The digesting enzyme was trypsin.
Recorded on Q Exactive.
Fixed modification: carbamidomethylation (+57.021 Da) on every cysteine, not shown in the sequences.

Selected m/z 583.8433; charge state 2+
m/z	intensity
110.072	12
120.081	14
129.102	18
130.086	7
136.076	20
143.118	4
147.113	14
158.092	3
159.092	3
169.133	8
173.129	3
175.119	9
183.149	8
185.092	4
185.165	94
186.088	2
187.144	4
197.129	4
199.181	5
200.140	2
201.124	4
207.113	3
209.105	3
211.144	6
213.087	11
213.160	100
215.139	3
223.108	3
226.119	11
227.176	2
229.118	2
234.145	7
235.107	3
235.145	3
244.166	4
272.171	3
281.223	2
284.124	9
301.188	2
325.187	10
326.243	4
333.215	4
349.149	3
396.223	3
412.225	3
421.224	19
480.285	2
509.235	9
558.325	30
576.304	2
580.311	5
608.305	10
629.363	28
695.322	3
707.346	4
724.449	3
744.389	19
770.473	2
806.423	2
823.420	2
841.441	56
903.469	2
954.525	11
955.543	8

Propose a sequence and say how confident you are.
1. LVLPDAPQVSK - very high

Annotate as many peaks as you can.
129.102 is y1-H2O, 130.086 is y1-NH3, 147.113 is y1, 183.149 is internal-LP-CO, 185.092 is internal-PD-CO, 185.165 is a2, 211.144 is internal-LP, 213.087 is internal-PD, 213.160 is b2, 226.119 is internal-PQ, 234.145 is y2, 284.124 is internal-PDA, 325.187 is internal-PQV, 326.243 is b3, 333.215 is y3, 396.223 is internal-APQV, 421.224 is y8++, 509.235 is internal-PDAPQ, 558.325 is y5, 608.305 is internal-PDAPQV, 629.363 is y6, 744.389 is y7, 841.441 is y8, 954.525 is y9

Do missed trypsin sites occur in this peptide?
No missed cleavages.

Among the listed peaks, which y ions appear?
y1, y2, y3, y5, y6, y7, y8 and y9.

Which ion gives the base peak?
m/z 213.160 is assigned as b2, that is, the first 2 residues (LV), charge 1+.